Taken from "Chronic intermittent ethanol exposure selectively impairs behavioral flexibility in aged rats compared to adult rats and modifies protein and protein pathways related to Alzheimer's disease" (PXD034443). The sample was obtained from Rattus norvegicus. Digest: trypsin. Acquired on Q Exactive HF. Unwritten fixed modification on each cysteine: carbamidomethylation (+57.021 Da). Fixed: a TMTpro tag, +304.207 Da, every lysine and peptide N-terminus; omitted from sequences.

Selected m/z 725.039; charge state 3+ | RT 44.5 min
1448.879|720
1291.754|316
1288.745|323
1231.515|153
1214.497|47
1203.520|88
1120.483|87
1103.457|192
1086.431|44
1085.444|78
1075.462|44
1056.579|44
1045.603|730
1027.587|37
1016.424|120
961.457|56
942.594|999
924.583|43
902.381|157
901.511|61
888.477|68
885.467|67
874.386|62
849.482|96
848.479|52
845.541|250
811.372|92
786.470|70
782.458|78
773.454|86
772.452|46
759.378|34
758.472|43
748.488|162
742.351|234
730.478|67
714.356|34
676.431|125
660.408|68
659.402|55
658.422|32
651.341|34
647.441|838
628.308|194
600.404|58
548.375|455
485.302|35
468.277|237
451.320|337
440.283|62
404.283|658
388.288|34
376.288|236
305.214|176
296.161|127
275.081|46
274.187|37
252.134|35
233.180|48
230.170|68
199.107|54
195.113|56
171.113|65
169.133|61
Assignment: YCNCNSQPPTPVK - 0.99
Mods: only the fixed ones | Elemental formula: C81[13C]14H151N21[15N]4O28S2 | Theoretical neutral mass: 2172.0953 Da | Explained intensity: 49% | Bonds covered: 11 of 12
Peak labels:
1448.879|720 (none)
1291.754|316 (none)
1288.745|323 (none)
1231.515|153 (b7)
1214.497|47 (b7-NH3)
1203.520|88 (a7)
1120.483|87 (none)
1103.457|192 (b6)
1086.431|44 (b6-NH3)
1085.444|78 (b6-H2O)
1075.462|44 (a6)
1056.579|44 (none)
1045.603|730 (none)
1027.587|37 (none)
1016.424|120 (b5)
961.457|56 (none)
942.594|999 (y6)
924.583|43 (y6-H2O)
902.381|157 (b4)
901.511|61 (none)
888.477|68 (none)
885.467|67 (none)
874.386|62 (a4)
849.482|96 (none)
848.479|52 (none)
845.541|250 (y5)
811.372|92 (none)
786.470|70 (none)
782.458|78 (none)
773.454|86 (none)
772.452|46 (none)
759.378|34 (none)
758.472|43 (none)
748.488|162 (y4)
742.351|234 (b3)
730.478|67 (y4-H2O)
714.356|34 (a3)
676.431|125 (none)
660.408|68 (none)
659.402|55 (none)
658.422|32 (none)
651.341|34 (none)
647.441|838 (y3)
628.308|194 (b2)
600.404|58 (none)
548.375|455 (none)
485.302|35 (none)
468.277|237 (b1)
451.320|337 (y1)
440.283|62 (a1)
404.283|658 (none)
388.288|34 (none)
376.288|236 (none)
305.214|176 (intact tag)
296.161|127 (int. PPT)
275.081|46 (int. CN)
274.187|37 (none)
252.134|35 (none)
233.180|48 (none)
230.170|68 (none)
199.107|54 (int. PT)
195.113|56 (int. PP)
171.113|65 (int. PT-CO)
169.133|61 (none)